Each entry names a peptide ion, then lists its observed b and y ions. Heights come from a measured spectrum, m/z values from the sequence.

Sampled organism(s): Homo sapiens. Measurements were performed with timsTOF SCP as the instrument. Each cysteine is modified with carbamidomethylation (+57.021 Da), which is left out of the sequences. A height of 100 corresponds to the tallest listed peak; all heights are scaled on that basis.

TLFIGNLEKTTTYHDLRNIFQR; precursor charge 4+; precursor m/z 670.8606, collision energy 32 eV
473.783   100 y7++
782.405   86 y12++
832.929   76 y13++
475.292   70 b4
531.296   70 y8++
731.881   67 y11++
532.313   66 b5
677.373   58 y5
681.357   53 y10++
450.246   51 y3
362.207   48 b3
896.976   45 y14++
559.316   38 b10++
759.440   37 b7
961.498   23 y15++

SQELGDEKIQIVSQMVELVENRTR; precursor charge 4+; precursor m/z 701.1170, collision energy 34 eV
731.378   100 y12++
780.912   92 y13++
558.312   82 y9++
345.140   68 b3
444.209   63 b8++
901.483   57 y15++
774.422   50 y6
546.311   46 y4
778.402   37 b14++
837.454   37 y14++
958.025   37 y16++
216.098   36 b2
444.257   33 y7++
458.225   32 b4
887.411   32 b8
1241.637   32 b11
623.832   28 y10++
1022.073   26 y17++
630.273   16 b6

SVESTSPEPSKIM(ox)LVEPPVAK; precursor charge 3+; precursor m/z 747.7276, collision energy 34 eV
403.182   100 b4
511.324   96 y5
316.150   87 b3
565.272   79 b11++
739.435   75 y7
869.476   74 y16++
963.516   68 y18++
695.332   66 b13++
914.456   64 b17++
920.000   63 y17++
712.913   60 y13++
688.315   55 b7
1028.038   55 y19++
825.960   49 y15++
591.262   46 b6
999.554   45 y9
852.519   39 y8
777.434   38 y14++
640.366   37 y6
504.230   35 b5
664.386   34 y12++
414.271   33 y4
801.408   26 b15++
1112.638   25 y10

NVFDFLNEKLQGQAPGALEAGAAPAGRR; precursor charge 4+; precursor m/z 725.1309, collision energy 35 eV
839.443   100 y18++
314.188   93 y6++
647.355   68 y14++
556.331   60 y5
534.799   56 y11++
413.736   54 y9++
746.903   53 y16++
627.369   51 y6
775.413   47 y17++
361.187   34 b3
1068.591   33 y11
979.452   24 b8
755.427   21 y8
826.464   13 y9
214.119   12 b2
955.507   12 y10

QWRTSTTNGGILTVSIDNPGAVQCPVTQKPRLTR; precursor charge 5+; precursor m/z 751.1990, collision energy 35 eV
855.975   100 y15++
658.341   84 b12++
380.690   73 b6++
598.367   72 y10++
861.421   65 b7
545.257   63 b10++
791.946   60 y13++
642.405   58 y5
1089.507   58 b10
760.374   56 b6
827.464   55 y14++
742.412   54 y12++
678.382   48 y11++
904.502   47 y16++
1202.591   44 b11
975.464   43 b8
471.246   27 b3

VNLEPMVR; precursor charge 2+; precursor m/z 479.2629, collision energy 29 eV
502.281   100 y4
405.228   94 y3
274.187   77 y2
327.203   71 b3
456.245   52 b4
631.323   49 y5
744.407   46 y6
858.450   38 y7

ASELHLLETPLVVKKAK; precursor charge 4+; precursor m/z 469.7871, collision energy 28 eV
573.408   100 y5
393.284   61 y7++
785.561   61 y7
474.340   59 y4
269.635   55 b5++
447.240   54 b8++
882.614   50 y8
441.810   49 y8++
669.940   42 y12++
672.477   30 y6
346.245   18 y3
218.150   17 y2

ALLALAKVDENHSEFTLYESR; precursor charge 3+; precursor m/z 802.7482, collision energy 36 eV
298.213   100 b3
927.437   51 y15++
482.334   40 b5
369.250   39 b4
341.237   34 b7++
334.174   33 y5++
819.928   32 b15++
768.389   31 y6
962.955   30 y16++
262.151   28 y2
1019.497   28 y17++
691.820   26 y11++
780.534   26 b8
553.371   25 b6
681.872   25 b13++
391.194   24 y3
915.457   23 y7
554.257   22 y4
1008.525   19 b18++
1055.016   17 y18++
863.389   12 y14++
1044.500   12 y8
756.342   11 y12++
638.356   10 b12++
895.561   5 b9

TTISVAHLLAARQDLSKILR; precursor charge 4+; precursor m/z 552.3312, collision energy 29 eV
853.015   100 y15++
616.414   94 y5
573.324   72 b6
600.365   70 y10++
403.219   65 b4
355.695   63 b7++
539.816   59 b11++
729.498   58 y6
817.497   57 y14++
748.967   54 y13++
692.425   49 y12++
529.382   47 y4
401.287   12 y3